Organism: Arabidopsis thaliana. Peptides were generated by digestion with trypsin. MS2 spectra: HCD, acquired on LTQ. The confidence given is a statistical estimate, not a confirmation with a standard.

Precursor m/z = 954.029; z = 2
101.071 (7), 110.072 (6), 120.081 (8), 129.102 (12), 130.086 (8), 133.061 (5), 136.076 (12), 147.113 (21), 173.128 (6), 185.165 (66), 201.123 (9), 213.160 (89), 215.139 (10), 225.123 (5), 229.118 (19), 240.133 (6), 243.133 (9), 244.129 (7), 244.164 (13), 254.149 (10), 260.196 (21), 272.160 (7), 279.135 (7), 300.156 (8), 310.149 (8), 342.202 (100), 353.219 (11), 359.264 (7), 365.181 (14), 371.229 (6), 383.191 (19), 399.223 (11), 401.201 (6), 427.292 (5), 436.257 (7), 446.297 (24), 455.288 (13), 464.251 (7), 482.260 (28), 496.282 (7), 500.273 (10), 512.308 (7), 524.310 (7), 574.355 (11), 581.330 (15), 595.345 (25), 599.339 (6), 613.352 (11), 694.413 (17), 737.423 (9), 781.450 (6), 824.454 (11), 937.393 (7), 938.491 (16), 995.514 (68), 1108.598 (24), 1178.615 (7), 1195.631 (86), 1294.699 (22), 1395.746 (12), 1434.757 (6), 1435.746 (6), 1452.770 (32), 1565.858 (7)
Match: IVELGTVSLGNSYQSVLK (confidence 99%)
PTMs: none | Calculated monoisotopic mass: 1906.0411 Da | Bonds covered: 16 of 17 | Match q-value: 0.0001
Peak identities: 101.071 -> Imm-Q; 129.102 -> y1-H2O; 130.086 -> y1-NH3; 136.076 -> Imm-Y; 147.113 -> y1; 173.128 -> int(TV-CO); 185.165 -> a2; 201.123 -> int(TV); 213.160 -> b2; 215.139 -> int(EL-CO); 225.123 -> int(EL-H2O); 229.118 -> int(VE); 243.133 -> int(EL); 254.149 -> int(LGT-H2O); 260.196 -> y2; 272.160 -> int(LGT); 300.156 -> int(ELG); 342.202 -> b3; 359.264 -> y3; 371.229 -> int(LGTV); 399.223 -> int(VELG); 401.201 -> int(ELGT); 427.292 -> a4; 446.297 -> y4; 455.288 -> b4; 512.308 -> b5; 574.355 -> y5; 595.345 -> b6-H2O; 613.352 -> b6; 694.413 -> b7-H2O; 737.423 -> y6; 781.450 -> b8-H2O; 824.454 -> y7; 938.491 -> y8; 995.514 -> y9; 1108.598 -> y10; 1178.615 -> y11-NH3; 1195.631 -> y11; 1294.699 -> y12; 1395.746 -> y13; 1434.757 -> y14-H2O; 1435.746 -> y14-NH3; 1452.770 -> y14; 1565.858 -> y15